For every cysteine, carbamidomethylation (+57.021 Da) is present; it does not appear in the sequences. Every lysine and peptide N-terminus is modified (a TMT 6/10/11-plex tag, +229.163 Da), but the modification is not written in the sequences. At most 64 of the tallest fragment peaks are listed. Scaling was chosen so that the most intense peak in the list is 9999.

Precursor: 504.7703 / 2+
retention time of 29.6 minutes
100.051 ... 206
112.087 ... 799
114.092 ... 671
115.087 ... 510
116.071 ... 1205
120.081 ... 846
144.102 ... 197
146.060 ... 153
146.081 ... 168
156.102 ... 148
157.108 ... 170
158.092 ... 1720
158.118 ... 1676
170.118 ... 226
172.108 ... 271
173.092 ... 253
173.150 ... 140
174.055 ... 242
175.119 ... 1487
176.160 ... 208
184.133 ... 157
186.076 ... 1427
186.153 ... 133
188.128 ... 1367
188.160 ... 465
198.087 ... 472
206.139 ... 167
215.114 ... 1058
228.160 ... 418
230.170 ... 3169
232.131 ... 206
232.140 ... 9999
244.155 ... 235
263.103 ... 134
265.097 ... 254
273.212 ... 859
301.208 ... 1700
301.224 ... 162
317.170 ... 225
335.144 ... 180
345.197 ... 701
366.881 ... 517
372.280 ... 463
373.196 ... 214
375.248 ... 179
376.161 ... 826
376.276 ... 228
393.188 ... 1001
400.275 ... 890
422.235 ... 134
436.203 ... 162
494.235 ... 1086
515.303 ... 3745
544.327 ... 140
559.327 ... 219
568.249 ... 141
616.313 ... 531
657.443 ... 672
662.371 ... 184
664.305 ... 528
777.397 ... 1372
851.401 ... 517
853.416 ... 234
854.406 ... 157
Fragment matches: 175.119 = y1 +R | 232.140 = y2 +G | 494.235 = y4 +FD | 301.208 = b1 +A | 400.275 = b2 +V | 515.303 = b3 +D | 662.371 = b4 +F | 777.397 = b5 +D | 157.108 = y1-18 | 158.092 = y1-17 | 215.114 = y2-17 | 273.212 = a1 | 372.280 = a2 | 263.103 = int(DF) | 112.087 = Imm-R-17 | 120.081 = Imm-F | 230.170 = cleaved tag
Assignment: AVDFDGR
Confidence: 95%
Chemical formula: C41[13C]4H70N11[15N]O14; Monoisotopic mass: 1007.5239 Da; Matched intensity: 61%; Bonds covered: 6 of 6; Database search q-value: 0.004; Protein match: Bromodomain PHD finger transcription factor (Bptf, A2A654); Protein's organism: Mus musculus; Precursor neutral mass: 1007.526 Da; Order taken from the database: none

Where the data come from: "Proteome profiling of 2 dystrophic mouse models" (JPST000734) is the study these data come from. In terms of species, the sample is from Mus musculus. Recorded for this sample: strain: C57BL/6 background; material: tibialis anterior muscle; health: mixed: healthy and Duchenne muscular dystrophy models; time: 80 weeks of age; multiplexed genotypes: wild type, mdx, mdx52 (3 mice each); fraction: IEF fraction 26. The digestion used trypsin. Spectra were recorded on Q Exactive using HCD fragmentation.